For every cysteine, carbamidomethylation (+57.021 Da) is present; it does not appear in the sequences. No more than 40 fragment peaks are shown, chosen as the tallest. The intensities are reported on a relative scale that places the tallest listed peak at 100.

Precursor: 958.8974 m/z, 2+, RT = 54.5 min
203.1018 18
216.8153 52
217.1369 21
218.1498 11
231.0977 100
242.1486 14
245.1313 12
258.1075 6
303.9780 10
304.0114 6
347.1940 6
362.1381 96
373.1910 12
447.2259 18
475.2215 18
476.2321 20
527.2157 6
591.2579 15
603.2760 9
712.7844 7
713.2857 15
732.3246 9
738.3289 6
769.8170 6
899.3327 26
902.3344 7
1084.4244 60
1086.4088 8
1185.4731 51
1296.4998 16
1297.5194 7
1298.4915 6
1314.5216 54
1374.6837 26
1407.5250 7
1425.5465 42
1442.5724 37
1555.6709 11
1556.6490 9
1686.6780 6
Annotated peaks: [(218.15, "y2"), (347.19, "y3"), (476.23, "y4"), (591.26, "y5"), (738.33, "y6"), (1084.42, "y9"), (1185.47, "y10"), (1314.52, "y11"), (1442.57, "y12"), (1555.67, "y13"), (1686.68, "y14"), (231.10, "b2"), (362.14, "b3"), (475.22, "b4"), (603.28, "b5"), (732.32, "b6"), (1296.50, "y11-H2O"), (1425.55, "y12-NH3"), (712.78, "y12-H2O^2"), (713.29, "y12-NH3^2"), (769.82, "y13-NH3^2"), (203.10, "a2"), (447.23, "a4"), (217.14, "int MI-CO"), (242.15, "int IQ"), (245.13, "int MI"), (258.11, "int QE"), (373.19, "int MIQ")]
Matches:
#1 TEMIQETGQ(+0.98)CFDEEAK: 0.95
Modified residues: deamidation on Q9 | Molecular formula: C78H121N19O33S2 | Theoretical neutral mass: 1915.7816 Da | Explained intensity: 80% | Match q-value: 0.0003 | Protein: A-kinase anchoring protein 12 (AKAP12, A0A3Q1MSB2) | Protein positions: 1226-1241 | Species: Bos taurus | Observed mass: 1915.780 Da | Residues whose order the peaks leave open: T1-E2, G8-C10, A15-K16

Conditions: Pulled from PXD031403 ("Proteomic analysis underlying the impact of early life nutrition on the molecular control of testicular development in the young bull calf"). Organism of origin: Bos taurus. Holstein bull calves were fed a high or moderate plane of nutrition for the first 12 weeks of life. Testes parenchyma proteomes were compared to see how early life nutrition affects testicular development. Experimental condition: material: testes parenchyma. Peptides were generated by digestion with trypsin. Fragment spectra were generated by HCD and measured on Q Exactive.